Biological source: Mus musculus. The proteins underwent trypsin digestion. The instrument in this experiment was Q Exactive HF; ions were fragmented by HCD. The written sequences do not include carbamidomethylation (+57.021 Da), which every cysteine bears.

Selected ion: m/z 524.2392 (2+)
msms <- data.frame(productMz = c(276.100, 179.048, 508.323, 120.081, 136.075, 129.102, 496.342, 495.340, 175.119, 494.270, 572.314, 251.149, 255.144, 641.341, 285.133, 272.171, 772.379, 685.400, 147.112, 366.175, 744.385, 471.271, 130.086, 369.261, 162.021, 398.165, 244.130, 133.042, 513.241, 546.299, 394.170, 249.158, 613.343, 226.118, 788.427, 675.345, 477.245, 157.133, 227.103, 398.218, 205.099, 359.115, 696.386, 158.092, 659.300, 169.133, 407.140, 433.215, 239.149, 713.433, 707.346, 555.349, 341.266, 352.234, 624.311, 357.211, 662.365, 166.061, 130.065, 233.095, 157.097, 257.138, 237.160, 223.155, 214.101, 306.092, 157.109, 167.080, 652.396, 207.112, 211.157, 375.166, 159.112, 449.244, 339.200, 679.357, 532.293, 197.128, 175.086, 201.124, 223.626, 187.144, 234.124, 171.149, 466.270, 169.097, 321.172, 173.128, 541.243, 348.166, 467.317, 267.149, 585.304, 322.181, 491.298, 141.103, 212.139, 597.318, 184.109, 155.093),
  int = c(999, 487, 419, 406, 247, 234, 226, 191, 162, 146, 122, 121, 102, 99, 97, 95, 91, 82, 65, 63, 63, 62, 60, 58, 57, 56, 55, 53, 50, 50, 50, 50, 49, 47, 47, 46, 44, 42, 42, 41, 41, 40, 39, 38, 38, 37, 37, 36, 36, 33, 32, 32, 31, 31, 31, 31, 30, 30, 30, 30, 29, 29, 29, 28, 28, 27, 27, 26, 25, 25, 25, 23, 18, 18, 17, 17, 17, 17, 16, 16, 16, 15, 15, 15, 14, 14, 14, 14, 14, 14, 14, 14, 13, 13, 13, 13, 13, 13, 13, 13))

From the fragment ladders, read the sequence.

Precursor: m/z 524.2392; charge: 2+; neutral mass: 1046.464 Da.

Take water plus a proton (19.018) as the start and read the y series from the C-terminus:
y1 179.048: +160.030 = C(+57.02)
y2 276.100: +97.052 = P
y3 407.140: +131.040 = M
End of the y ladder to MH+: 640.33 = a gap, not read here

The b ladder begins at 1.007 (a proton) and is read from the N-terminus:
b2 244.130: +243.123 = a gap that fits D + K, or R + S (order open)
b3 357.211: +113.081 = L/I
b4 494.270: +137.059 = H
b5 641.341: +147.071 = F
b6 772.379: +131.038 = M
Remaining mass between the last b ion and MH+ - H2O: 257.08 = a gap that fits C(+57.02) + P, or E + Q (order open)

Result: [243.123 Da]LHFMPC, incomplete where a mass is shown. I and L are not distinguished.

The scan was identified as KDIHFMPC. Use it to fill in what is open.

The gap of 243.123 is KD, calculated 243.122.
Its calculated mass is 1046.468 Da, and the precursor gives 1046.464.

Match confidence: almost certain
Labelled peaks: 120.08 F immonium, 133.04 C(cam) immonium, 179.05 y1, 226.12 b2-H2O, 227.10 b2-NH3, 244.13 b2, 276.10 y2, 321.17 b5^2, 339.20 b3-H2O, 357.21 b3, 366.18 internal DIH, 398.22 internal IHF, 407.14 y3, 477.25 b4-NH3, 494.27 b4, 513.24 internal DIHF, 613.34 a5, 624.31 b5-NH3, 641.34 b5, 744.39 a6, 772.38 b6